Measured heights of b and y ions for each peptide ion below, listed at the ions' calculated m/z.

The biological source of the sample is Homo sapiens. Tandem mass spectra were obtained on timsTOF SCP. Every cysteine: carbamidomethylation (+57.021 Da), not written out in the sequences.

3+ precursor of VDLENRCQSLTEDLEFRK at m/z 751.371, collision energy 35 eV
346.708, 685 = y5 2+
404.222, 829 = y6 2+
450.282, 568 = y3
468.743, 842 = y7 2+
508.235, 666 = b8 2+
519.267, 640 = y8 2+
551.751, 999 = b9 2+
579.325, 418 = y4
608.293, 666 = b10 2+
619.325, 868 = y10 2+
658.817, 620 = b11 2+
692.409, 320 = y5
727.373, 561 = b6
807.436, 444 = y6
887.404, 340 = b7
898.441, 927 = y14 2+
936.479, 366 = y7
1019.505, 627 = y16 2+
1037.526, 600 = y8
1077.018, 575 = y17 2+
1102.495, 483 = b9
1150.610, 137 = y9
1237.642, 183 = y10

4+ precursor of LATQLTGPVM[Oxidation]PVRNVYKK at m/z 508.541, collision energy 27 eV
275.208, 607 = y2
286.176, 325 = b3
326.195, 392 = y5 2+
414.235, 864 = b4
438.271, 380 = y3
502.306, 619 = y8 2+
527.319, 570 = b5
537.340, 276 = y4
575.824, 625 = y9 2+
625.358, 613 = y10 2+
651.382, 545 = y5
673.884, 643 = y11 2+
685.388, 294 = b7
702.395, 999 = y12 2+
752.919, 478 = y13 2+
809.461, 564 = y14 2+
1003.605, 466 = y8

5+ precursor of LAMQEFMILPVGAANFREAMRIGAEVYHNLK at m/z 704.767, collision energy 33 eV
316.169, 378 = b3
337.685, 999 = y5 2+
444.228, 692 = b4
511.299, 402 = y4
573.270, 579 = b5
674.362, 491 = y5
720.339, 106 = b6
851.379, 319 = b7
964.463, 355 = b8
1222.137, 325 = y22 2+

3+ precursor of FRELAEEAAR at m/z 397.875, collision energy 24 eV
246.156, 774 = y2
288.143, 469 = y5 2+
304.177, 256 = b2
317.193, 486 = y3
433.219, 742 = b3
446.236, 893 = y4
522.775, 44 = y9 2+
546.303, 999 = b4
575.278, 791 = y5
617.341, 500 = b5
646.315, 358 = y6
746.383, 610 = b6
875.426, 292 = b7

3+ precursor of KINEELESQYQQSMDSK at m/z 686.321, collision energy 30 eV
349.172, 677 = y3
412.184, 615 = y7 2+
428.724, 531 = b7 2+
472.240, 683 = b8 2+
480.212, 198 = y4
485.272, 271 = b4
493.716, 536 = y8 2+
536.269, 937 = b9 2+
567.244, 451 = y5
601.261, 542 = y10 2+
614.314, 265 = b5
617.801, 463 = b10 2+
681.830, 694 = b11 2+
695.303, 626 = y6
727.398, 435 = b6
745.860, 666 = b12 2+
789.376, 435 = b13 2+
823.361, 446 = y7
856.441, 999 = b7
908.389, 632 = y15 2+
943.473, 169 = b8
986.425, 322 = y8
1071.532, 119 = b9
1114.483, 350 = y9
1201.515, 367 = y10

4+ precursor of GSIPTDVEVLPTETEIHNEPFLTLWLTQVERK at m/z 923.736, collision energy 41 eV
258.145, 663 = b3
760.431, 607 = y6
799.383, 691 = b8
815.969, 999 = y13 2+
873.515, 803 = y7
1059.595, 271 = y8
1172.679, 831 = y9
1338.679, 467 = b13

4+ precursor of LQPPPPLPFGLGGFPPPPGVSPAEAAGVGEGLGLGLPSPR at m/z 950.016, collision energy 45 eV
242.150, 880 = b2
436.255, 724 = b4
456.257, 779 = y4
548.311, 202 = y11 2+
626.356, 541 = y13 2+
626.362, 82 = y6
739.446, 385 = y7
1095.616, 999 = y11

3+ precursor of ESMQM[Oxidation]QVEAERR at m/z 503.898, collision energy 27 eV
330.675, 823 = y5 2+
331.220, 673 = y2
380.209, 758 = y6 2+
444.238, 718 = y7 2+
460.263, 823 = y3
476.181, 999 = b4
517.756, 797 = y8 2+
531.300, 418 = y4
581.785, 771 = y9 2+
647.306, 940 = y10 2+
690.822, 516 = y11 2+

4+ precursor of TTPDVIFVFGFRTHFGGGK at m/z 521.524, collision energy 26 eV
465.246, 720 = y5
532.275, 999 = y10 2+
605.809, 805 = y11 2+
655.344, 867 = y12 2+
728.878, 651 = y13 2+
785.420, 743 = y14 2+
834.954, 472 = y15 2+
892.468, 736 = y16 2+
1063.543, 201 = y10

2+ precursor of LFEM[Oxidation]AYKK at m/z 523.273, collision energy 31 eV
261.160, 696 = b2
275.208, 563 = y2
390.202, 474 = b3
438.271, 430 = y3
509.308, 563 = y4
656.344, 740 = y5
785.386, 999 = y6
932.455, 468 = y7

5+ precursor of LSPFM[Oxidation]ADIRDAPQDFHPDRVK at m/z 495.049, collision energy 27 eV
376.214, 772 = y6 2+
402.282, 473 = y3
445.245, 449 = b4
449.748, 598 = y7 2+
507.262, 562 = y8 2+
517.309, 736 = y4
571.291, 772 = y9 2+
614.362, 957 = y5
619.817, 467 = y10 2+
655.336, 532 = y11 2+
712.849, 999 = y12 2+
751.421, 598 = y6
778.344, 126 = b7
898.489, 568 = y7
1179.568, 54 = y20 2+